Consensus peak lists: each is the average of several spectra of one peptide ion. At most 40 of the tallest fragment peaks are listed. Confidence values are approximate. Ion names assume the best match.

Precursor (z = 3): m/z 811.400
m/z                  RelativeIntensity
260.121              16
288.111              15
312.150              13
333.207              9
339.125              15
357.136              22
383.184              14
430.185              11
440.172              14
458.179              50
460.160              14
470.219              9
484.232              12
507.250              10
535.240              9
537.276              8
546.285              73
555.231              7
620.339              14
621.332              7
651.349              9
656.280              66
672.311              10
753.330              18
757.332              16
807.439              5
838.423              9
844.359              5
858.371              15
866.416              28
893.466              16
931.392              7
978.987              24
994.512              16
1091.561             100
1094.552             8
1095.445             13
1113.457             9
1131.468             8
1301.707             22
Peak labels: [(507.25, "y5"), (620.34, "y6"), (893.47, "y9"), (994.51, "y10"), (1091.56, "y11"), (546.29, "y11²⁺"), (1301.71, "y13"), (651.35, "y13²⁺"), (978.99, "y20²⁺"), (288.11, "b3"), (672.31, "b7"), (858.37, "b9"), (1131.47, "b12"), (537.28, "y11-H2O²⁺"), (357.14, "b4-H2O"), (458.18, "b5-H2O"), (555.23, "b6-H2O"), (1113.46, "b12-H2O"), (260.12, "a3"), (312.15, "int PVD"), (383.18, "int PVDA"), (470.22, "int PVDAS"), (621.33, "y6 13C")]
Shortlist:
1. [Acetyl]-SASSTPVDASGEPIPTSSVLMAASK, probability 0.90
Elemental formula: C102H170N26O40S; Order not fixed by the main ion series: S1-S3, S4-T5, P6-V7, D8-A9, S10-E12, P13-I14, S17-V19, M21-K25

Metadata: Sample from Zea mays. MS2 fragmentation method: CID.